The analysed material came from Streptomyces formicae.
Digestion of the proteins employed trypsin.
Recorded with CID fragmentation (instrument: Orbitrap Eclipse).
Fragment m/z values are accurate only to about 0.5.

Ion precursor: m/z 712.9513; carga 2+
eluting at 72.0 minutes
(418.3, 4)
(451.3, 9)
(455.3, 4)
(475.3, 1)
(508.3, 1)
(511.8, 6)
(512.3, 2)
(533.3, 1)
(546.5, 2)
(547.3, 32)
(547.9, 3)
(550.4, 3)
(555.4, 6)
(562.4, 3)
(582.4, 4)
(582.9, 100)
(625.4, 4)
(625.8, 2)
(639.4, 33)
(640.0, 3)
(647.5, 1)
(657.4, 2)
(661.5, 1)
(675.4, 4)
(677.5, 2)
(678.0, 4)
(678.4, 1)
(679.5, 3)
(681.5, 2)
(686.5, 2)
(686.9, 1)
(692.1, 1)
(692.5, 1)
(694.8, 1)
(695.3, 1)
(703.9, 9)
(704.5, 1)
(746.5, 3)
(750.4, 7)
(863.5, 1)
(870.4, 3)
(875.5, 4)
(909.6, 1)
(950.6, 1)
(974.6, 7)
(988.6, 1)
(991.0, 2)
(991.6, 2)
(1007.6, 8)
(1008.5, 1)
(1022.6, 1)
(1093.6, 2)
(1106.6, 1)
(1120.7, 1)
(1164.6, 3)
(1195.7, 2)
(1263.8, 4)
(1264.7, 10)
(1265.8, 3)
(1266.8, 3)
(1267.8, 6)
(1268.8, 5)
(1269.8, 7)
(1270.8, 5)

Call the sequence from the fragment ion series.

The precursor at m/z 712.9513 with charge 2+ has a neutral mass of 1423.888 Da.

y series | from C-terminus | start H2O + H+ (19.018):
y1 451.3: +432.3 = K(+304.21)
y2 550.4: +99.1 = V
y3 679.5: +129.1 = E
y4 750.4: +70.9 = A
y 1007.6: +257.2 = a gap, perhaps A + W, or C(+57.02) + P, or E + Q, or R + T
Beyond the last y ion, up to the whole peptide (MH+): 417.3 = L/I with the terminal +304.21

b series, reading in from the N-terminus, initial value a proton (1.007):
b1 418.3: +417.3 = L/I with the terminal +304.21
b3 562.4: +144.1 = a gap, perhaps G + S
b4 675.4: +113.0 = L/I
b5 746.5: +71.1 = A
b6 875.5: +129.0 = E
b7 974.6: +99.1 = V
Gap from the last b ion to MH+ - H2O: 432.3 = K(+304.21)

That gives (tmtpro)-L<144.1>LAEVK(tmtpro); these steps do not settle the rest. L is written for L/I.

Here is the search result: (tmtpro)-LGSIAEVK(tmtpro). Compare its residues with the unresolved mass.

GS weighs 144.053, for the gap of 144.1.
Whole peptide: calculated 1423.890 Da, measured 1423.888.

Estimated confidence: almost certain, 99%
Peak identities:
451.3 → y1
550.4 → y2
679.5 → y3
750.4 → y4
1007.6 → y7
418.3 → b1
562.4 → b3
675.4 → b4
746.5 → b5
875.5 → b6
974.6 → b7
703.9 → p-H2O 2+
1008.5 → y7 iso1